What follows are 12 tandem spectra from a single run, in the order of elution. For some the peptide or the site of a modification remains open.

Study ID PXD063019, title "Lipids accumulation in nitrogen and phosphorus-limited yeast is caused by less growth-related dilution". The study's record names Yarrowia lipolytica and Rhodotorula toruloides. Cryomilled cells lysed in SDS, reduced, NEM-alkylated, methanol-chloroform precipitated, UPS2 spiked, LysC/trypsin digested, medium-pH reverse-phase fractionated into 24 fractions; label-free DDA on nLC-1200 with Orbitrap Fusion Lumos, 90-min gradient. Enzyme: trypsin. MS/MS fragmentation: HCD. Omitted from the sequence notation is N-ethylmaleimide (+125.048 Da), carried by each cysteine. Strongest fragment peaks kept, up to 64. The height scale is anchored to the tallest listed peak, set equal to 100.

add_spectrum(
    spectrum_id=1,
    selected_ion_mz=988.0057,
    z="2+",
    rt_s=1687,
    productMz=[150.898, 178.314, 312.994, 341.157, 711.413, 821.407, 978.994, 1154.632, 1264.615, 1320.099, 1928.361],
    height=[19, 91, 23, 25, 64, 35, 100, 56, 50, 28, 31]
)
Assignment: RATPTALPASSTPSGSSSATK - uncertain
Interpreted peaks: 711.413 b7+ | 821.407 y9+ | 978.994 p-H2O++ | 1154.632 b12+ | 1264.615 y14+

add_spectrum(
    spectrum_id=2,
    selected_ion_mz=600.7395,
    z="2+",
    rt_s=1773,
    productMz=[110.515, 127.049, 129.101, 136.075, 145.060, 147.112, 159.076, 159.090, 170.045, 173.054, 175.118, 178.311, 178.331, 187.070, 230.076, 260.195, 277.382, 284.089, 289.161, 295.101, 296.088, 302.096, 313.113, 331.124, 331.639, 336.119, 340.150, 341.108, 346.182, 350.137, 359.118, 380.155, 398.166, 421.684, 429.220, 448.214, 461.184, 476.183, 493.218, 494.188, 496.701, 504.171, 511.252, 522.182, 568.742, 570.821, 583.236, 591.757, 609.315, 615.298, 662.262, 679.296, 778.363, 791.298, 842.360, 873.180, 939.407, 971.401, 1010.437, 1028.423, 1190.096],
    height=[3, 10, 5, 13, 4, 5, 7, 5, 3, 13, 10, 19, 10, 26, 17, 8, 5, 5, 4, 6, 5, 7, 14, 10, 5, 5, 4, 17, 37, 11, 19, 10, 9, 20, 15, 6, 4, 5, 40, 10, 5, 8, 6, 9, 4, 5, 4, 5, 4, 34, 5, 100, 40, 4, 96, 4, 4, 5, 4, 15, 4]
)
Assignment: GDGEYWM(+15.99)GNR - secure
Interpreted peaks: 136.075 Imm-Y | 145.060 a2+ | 159.076 int. GE-CO | 159.090 Imm-W | 173.054 b2+ | 175.118 y1+ | 187.070 int. GE | 230.076 b3+ | 284.089 int. DGE-H2O | 289.161 y2+ | 302.096 int. DGE | 331.124 a4+ | 331.639 y5-NH3++ | 340.150 y5++ | 341.108 b4-H2O+ | 346.182 y3+ | 359.118 b4+ | 421.684 y6++ | 429.220 y4-CH4SO+ | 493.218 y4+ | 494.188 a5+ | 504.171 b5-H2O+ | 522.182 b5+ | 568.742 p-CH4SO++ | 615.298 y5-CH4SO+ | 679.296 y5+ | 778.363 y6-CH4SO+ | 791.298 b7-CH4SO+ | 842.360 y6+ | 971.401 y7+ | 1028.423 y8+

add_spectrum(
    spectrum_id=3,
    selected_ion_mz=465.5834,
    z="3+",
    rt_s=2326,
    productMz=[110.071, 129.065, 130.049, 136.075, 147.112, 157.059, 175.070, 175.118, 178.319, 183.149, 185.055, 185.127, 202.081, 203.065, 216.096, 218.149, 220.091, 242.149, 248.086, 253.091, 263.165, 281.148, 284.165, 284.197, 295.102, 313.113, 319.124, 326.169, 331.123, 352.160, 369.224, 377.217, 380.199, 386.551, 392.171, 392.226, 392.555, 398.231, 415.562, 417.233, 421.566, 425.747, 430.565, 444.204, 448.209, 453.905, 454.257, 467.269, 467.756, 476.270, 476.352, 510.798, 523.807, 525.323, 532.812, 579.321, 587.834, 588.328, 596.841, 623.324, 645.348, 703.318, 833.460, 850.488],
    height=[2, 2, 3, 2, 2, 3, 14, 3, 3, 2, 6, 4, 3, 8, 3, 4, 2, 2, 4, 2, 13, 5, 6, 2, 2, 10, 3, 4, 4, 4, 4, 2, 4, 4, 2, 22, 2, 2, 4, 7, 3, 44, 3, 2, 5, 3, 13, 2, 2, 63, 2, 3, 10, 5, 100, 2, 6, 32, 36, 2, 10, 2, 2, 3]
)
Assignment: DSQLTPLDRPPR - secure
Interpreted peaks: 175.070 a2+ | 175.118 y1+ | 185.055 b2-H2O+ | 203.065 b2+ | 216.096 int. SQ | 242.149 int. QL | 263.165 y4++ | 313.113 b3-H2O+ | 326.169 int. PLD | 331.123 b3+ | 369.224 y3+ | 377.217 y6++ | 398.231 y10+++ | 417.233 y7-NH3++ | 425.747 y7++ | 444.204 b4+ | 467.269 y8-H2O++ | 467.756 y8-NH3++ | 476.270 y8++ | 523.807 y9-H2O++ | 525.323 y4+ | 532.812 y9++ | 579.321 int. PLDRP | 587.834 y10-H2O++ | 588.328 y10-NH3++ | 596.841 y10++ | 623.324 y5-NH3+ | 833.460 y7-NH3+ | 850.488 y7+

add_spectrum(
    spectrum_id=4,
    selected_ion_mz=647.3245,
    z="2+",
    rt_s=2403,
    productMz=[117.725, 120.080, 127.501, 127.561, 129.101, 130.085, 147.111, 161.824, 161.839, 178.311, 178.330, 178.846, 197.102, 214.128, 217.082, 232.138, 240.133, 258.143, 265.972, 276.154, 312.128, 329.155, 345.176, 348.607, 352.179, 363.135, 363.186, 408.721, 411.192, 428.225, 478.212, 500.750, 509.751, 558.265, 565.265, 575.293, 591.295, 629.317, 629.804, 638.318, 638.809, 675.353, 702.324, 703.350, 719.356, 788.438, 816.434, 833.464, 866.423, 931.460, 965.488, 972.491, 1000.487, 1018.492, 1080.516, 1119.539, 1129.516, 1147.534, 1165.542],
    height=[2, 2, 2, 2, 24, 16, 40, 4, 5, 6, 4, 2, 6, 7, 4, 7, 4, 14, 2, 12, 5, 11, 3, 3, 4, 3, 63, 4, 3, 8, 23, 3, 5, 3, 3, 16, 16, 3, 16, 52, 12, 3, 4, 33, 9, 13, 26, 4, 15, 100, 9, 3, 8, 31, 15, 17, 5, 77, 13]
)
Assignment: GRDVFQLDSEK - secure
Interpreted peaks: 120.080 Imm-F | 129.101 y1-H2O+ | 130.085 y1-NH3+ | 147.111 y1+ | 197.102 b2-NH3+ | 214.128 b2+ | 217.082 int. SE | 258.143 y2-H2O+ | 276.154 y2+ | 312.128 b3-NH3+ | 329.155 b3+ | 345.176 y3-H2O+ | 352.179 b6++ | 363.186 y3+ | 408.721 b7++ | 411.192 b4-NH3+ | 428.225 b4+ | 478.212 y4+ | 500.750 b9-H2O++ | 509.751 b9++ | 558.265 b5-NH3+ | 565.265 b10-H2O++ | 575.293 b5+ | 591.295 y5+ | 638.318 p-H2O++ | 638.809 p-NH3++ | 675.353 a6+ | 702.324 y6-NH3+ | 703.350 b6+ | 719.356 y6+ | 788.438 a7+ | 816.434 b7+ | 866.423 y7+ | 931.460 b8+ | 965.488 y8+ | 1000.487 b9-H2O+ | 1018.492 b9+ | 1080.516 y9+ | 1119.539 a10+ | 1129.516 b10-H2O+ | 1147.534 b10+

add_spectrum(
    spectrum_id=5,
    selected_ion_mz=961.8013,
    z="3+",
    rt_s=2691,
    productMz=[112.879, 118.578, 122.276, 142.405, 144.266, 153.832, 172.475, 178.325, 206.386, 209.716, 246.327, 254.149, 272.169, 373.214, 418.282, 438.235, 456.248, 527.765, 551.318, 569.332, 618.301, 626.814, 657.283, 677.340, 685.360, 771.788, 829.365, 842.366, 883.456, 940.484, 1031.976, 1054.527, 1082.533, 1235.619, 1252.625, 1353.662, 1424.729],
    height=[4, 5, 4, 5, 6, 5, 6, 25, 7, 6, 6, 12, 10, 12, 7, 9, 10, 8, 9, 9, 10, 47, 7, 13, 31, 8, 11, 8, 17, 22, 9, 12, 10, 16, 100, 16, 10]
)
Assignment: ATVTTLDTPNSTEQATPTNGPTPSQTPR - probable
Interpreted peaks: 254.149 b3-H2O+ | 272.169 y2+ | 373.214 b4+ | 456.248 b5-H2O+ | 527.765 y10++ | 569.332 b6-H2O+ | 618.301 y12-NH3++ | 626.814 y12++ | 657.283 int. PNSTEQ | 677.340 y13++ | 685.360 y6+ | 883.456 y8+ | 940.484 y9+ | 1031.976 y20-H2O++ | 1054.527 y10+ | 1252.625 y12+ | 1353.662 y13+ | 1424.729 y14+

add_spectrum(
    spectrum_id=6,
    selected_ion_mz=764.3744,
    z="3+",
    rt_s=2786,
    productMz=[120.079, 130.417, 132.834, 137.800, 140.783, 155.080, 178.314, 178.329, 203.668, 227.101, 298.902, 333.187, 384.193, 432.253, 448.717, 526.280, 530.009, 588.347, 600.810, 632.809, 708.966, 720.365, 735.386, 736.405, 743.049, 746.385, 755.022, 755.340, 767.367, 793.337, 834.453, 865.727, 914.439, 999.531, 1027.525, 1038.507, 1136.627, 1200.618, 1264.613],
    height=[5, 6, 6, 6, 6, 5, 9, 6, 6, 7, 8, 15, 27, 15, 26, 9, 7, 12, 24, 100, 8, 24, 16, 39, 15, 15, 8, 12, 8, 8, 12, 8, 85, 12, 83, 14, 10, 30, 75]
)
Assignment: RNPSASATELPEGM(+15.99)VM(+15.99)GVVASR - probable
Interpreted peaks: 333.187 y3+ | 384.193 b8-H2O++ | 432.253 y4+ | 448.717 b9-H2O++ | 526.280 b5+ | 588.347 y6+ | 600.810 y12-CH4SO++ | 632.809 y12++ | 735.386 y7+ | 743.049 p-CH4SO+++ | 834.453 y8+ | 914.439 b9+ | 999.531 a10+ | 1027.525 b10+ | 1038.507 y10+ | 1200.618 y12-CH4SO+ | 1264.613 y12+

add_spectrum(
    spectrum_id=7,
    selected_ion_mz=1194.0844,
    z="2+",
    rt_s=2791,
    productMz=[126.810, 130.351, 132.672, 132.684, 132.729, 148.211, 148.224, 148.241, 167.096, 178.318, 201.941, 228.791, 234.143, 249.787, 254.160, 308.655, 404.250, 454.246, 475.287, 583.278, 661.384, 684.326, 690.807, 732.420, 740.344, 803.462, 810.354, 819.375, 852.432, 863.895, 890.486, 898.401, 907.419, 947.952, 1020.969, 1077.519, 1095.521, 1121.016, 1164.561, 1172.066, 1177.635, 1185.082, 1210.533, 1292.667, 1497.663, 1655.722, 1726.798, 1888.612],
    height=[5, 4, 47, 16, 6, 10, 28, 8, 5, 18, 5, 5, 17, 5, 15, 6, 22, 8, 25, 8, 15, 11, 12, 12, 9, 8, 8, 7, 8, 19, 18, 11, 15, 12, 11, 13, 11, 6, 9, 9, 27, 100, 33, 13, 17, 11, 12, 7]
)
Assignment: RPAEETPAGADDSTVSAASVAGLSK - secure
Interpreted peaks: 234.143 y2+ | 254.160 b2+ | 404.250 y4+ | 454.246 b4+ | 475.287 y5+ | 583.278 b5+ | 661.384 y7+ | 684.326 b6+ | 690.807 b14-H2O++ | 732.420 y8+ | 740.344 b15-H2O++ | 803.462 y9+ | 819.375 b17-H2O++ | 852.432 b8+ | 863.895 b18++ | 890.486 y10+ | 898.401 b19-H2O++ | 907.419 b19++ | 947.952 b20-H2O++ | 1020.969 b22++ | 1077.519 b23++ | 1095.521 b11+ | 1121.016 b24++ | 1177.635 y13+ | 1185.082 p-H2O++ | 1210.533 b12+ | 1292.667 y14+ | 1497.663 b15+ | 1655.722 b17+ | 1726.798 b18+

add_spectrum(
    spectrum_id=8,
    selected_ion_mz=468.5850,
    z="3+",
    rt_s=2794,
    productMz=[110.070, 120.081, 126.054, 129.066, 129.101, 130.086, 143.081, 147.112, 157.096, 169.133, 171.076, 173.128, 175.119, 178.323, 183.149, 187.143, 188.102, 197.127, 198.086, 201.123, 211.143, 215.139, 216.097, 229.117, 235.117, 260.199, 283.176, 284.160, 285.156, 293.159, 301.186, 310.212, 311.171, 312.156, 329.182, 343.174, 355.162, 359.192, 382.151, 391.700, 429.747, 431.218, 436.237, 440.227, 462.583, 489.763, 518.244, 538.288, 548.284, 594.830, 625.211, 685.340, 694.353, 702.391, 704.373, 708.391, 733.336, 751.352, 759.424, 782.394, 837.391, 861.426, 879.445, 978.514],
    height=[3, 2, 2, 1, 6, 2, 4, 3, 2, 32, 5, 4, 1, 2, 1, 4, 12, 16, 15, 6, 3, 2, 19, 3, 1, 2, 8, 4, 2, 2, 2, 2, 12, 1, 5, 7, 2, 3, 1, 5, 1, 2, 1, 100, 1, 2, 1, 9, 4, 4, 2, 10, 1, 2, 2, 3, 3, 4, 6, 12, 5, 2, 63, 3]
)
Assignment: NTIPVPPHWSQK - secure
Interpreted peaks: 110.070 Imm-H | 129.101 y1-H2O+ | 130.086 y1-NH3+ | 147.112 y1+ | 169.133 int. PV-CO | 183.149 int. IP-CO | 187.143 int. TI-CO | 188.102 a2+ | 197.127 int. PV | 198.086 b2-H2O+ | 211.143 int. IP | 215.139 int. TI | 216.097 b2+ | 235.117 int. PH | 301.186 a3+ | 310.212 int. IPV | 311.171 b3-H2O+ | 312.156 b3-NH3+ | 329.182 b3+ | 343.174 y5++ | 359.192 y9+++ | 391.700 y6++ | 431.218 y7-H2O++ | 440.227 y7++ | 462.583 p-H2O+++ | 489.763 y8++ | 538.288 y9++ | 548.284 y4+ | 594.830 y10++ | 685.340 y5+ | 733.336 int. PPHWSQ | 782.394 y6+ | 879.445 y7+ | 978.514 y8+

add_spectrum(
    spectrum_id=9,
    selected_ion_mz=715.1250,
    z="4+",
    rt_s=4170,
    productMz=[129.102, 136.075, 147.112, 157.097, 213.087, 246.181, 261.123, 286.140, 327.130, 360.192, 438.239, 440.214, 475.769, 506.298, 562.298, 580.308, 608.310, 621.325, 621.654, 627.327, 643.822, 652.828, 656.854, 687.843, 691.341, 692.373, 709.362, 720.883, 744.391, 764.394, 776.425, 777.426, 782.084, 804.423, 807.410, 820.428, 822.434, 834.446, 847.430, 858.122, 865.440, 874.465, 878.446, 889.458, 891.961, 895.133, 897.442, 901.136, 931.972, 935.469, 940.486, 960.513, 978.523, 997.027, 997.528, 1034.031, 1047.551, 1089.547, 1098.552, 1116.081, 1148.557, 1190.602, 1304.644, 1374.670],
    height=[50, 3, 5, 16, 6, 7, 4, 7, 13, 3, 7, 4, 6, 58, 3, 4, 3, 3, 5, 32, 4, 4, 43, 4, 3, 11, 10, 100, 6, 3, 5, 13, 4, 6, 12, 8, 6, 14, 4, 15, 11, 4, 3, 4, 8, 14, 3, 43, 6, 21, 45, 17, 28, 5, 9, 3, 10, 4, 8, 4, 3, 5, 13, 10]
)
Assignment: GVELDIHTIPDNLGAPNRAPGVDPYVK - secure
Interpreted peaks: 129.102 a2+ | 136.075 Imm-Y | 147.112 y1+ | 157.097 b2+ | 213.087 int. PD | 246.181 y2+ | 261.123 int. PY | 286.140 b3+ | 327.130 int. PDN | 360.192 int. PYV | 438.239 y12+++ | 440.214 int. IPDN | 506.298 y4+ | 621.325 y5+ | 643.822 b12-H2O++ | 652.828 b12++ | 656.854 y12++ | 692.373 y13++ | 720.883 y14++ | 744.391 y21+++ | 764.394 b7+ | 782.084 y22+++ | 820.428 y23+++ | 834.446 y16++ | 847.430 b8-H2O+ | 858.122 y24+++ | 865.440 b8+ | 874.465 y8+ | 891.961 y17++ | 901.136 y25+++ | 931.972 y18-NH3++ | 940.486 y18++ | 960.513 b9-H2O+ | 978.523 b9+ | 997.027 y19++ | 997.528 y19++ isotope | 1047.551 y20++ | 1116.081 y21++ | 1190.602 b11+ | 1304.644 b12+

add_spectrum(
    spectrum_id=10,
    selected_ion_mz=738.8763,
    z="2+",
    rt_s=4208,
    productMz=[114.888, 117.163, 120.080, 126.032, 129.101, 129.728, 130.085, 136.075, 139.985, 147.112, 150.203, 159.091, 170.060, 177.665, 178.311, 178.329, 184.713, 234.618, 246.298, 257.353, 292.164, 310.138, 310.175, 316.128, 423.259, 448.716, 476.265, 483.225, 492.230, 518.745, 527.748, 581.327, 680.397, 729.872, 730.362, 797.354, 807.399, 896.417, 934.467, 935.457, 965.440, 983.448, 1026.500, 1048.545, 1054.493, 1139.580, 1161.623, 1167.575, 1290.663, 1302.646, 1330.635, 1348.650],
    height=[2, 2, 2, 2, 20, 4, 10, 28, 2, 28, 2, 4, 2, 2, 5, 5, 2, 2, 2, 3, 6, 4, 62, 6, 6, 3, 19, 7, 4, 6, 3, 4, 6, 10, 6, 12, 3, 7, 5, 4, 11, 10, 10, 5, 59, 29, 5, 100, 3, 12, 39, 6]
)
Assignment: (-17.03)-QLWDRDVSAIYK - secure
Interpreted peaks: 129.101 y1-H2O+ | 130.085 y1-NH3+ | 136.075 Imm-Y | 147.112 y1+ | 159.091 Imm-W | 292.164 y2-H2O+ | 310.175 y2+ | 423.259 y3+ | 448.716 b7++ | 476.265 y8++ | 483.225 b8-H2O++ | 492.230 b8++ | 518.745 b9-H2O++ | 527.748 b9++ | 581.327 y5+ | 680.397 y6+ | 729.872 p-H2O++ | 730.362 p-NH3++ | 797.354 b6+ | 896.417 b7+ | 965.440 b8-H2O+ | 983.448 b8+ | 1026.500 a9+ | 1048.545 y9-H2O+ | 1054.493 b9+ | 1139.580 a10+ | 1167.575 b10+ | 1302.646 a11+ | 1330.635 b11+

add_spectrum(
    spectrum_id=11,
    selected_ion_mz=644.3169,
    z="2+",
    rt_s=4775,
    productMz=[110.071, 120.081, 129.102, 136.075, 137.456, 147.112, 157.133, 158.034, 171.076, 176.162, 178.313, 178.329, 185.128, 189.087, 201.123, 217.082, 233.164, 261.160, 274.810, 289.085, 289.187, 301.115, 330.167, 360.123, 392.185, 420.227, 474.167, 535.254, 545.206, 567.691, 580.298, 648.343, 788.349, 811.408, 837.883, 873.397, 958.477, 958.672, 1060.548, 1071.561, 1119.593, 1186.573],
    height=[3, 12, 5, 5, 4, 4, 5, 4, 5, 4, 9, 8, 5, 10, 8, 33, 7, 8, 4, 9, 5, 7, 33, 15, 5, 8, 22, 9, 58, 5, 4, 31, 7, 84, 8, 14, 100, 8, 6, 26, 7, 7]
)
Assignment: TDIFYLDMAAK - secure
Interpreted peaks: 120.081 Imm-F | 129.102 y1-H2O+ | 136.075 Imm-Y | 147.112 y1+ | 189.087 a2+ | 201.123 y2-NH3+ | 217.082 b2+ | 233.164 int. IF-CO | 261.160 int. IF | 289.187 y3+ | 330.167 b3+ | 392.185 int. YLD | 420.227 y4+ | 535.254 y5+ | 648.343 y6+ | 811.408 y7+ | 958.477 y8+ | 1071.561 y9+ | 1186.573 y10+

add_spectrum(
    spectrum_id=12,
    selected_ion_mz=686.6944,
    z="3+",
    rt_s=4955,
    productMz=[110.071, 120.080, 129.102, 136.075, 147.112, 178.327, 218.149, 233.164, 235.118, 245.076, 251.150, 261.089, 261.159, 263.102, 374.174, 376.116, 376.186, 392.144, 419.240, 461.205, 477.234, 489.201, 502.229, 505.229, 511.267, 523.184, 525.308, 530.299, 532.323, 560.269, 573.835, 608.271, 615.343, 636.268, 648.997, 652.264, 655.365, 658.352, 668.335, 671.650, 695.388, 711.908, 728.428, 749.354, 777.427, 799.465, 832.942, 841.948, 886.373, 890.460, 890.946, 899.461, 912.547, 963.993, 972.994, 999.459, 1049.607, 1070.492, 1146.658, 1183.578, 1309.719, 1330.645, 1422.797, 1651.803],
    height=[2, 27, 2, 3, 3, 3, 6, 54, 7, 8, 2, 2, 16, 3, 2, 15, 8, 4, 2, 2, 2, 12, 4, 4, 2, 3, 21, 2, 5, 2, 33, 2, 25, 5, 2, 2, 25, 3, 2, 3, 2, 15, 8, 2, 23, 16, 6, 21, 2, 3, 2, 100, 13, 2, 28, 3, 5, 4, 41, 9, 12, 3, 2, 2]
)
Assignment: LFDEMIYPHLAIPNSVAK - secure
Interpreted peaks: 110.071 Imm-H | 120.080 Imm-F | 129.102 y1-H2O+ | 136.075 Imm-Y | 147.112 y1+ | 218.149 y2+ | 233.164 a2+ | 235.118 int. PH | 245.076 int. DE | 251.150 int. HL | 261.089 int. EM | 261.159 b2+ | 263.102 int. FD | 374.174 int. EMI | 376.116 int. DEM | 376.186 b3+ | 392.144 int. FDE | 419.240 int. PHLA | 477.234 a4+ | 489.201 int. DEMI | 505.229 b4+ | 511.267 int. IYPH | 523.184 int. FDEM | 525.308 y10++ | 532.323 int. PHLAI | 573.835 y11++ | 608.271 a5+ | 615.343 y6+ | 636.268 b5+ | 648.997 y17+++ | 655.365 y12++ | 711.908 y13++ | 728.428 y7+ | 749.354 b6+ | 777.427 y14++ | 799.465 y8+ | 832.942 y15-H2O++ | 841.948 y15++ | 890.460 y16-H2O++ | 890.946 y16-NH3++ | 899.461 y16++ | 912.547 y9+ | 963.993 y17-H2O++ | 972.994 y17++ | 1049.607 y10+ | 1146.658 y11+ | 1309.719 y12+ | 1330.645 b11+ | 1422.797 y13+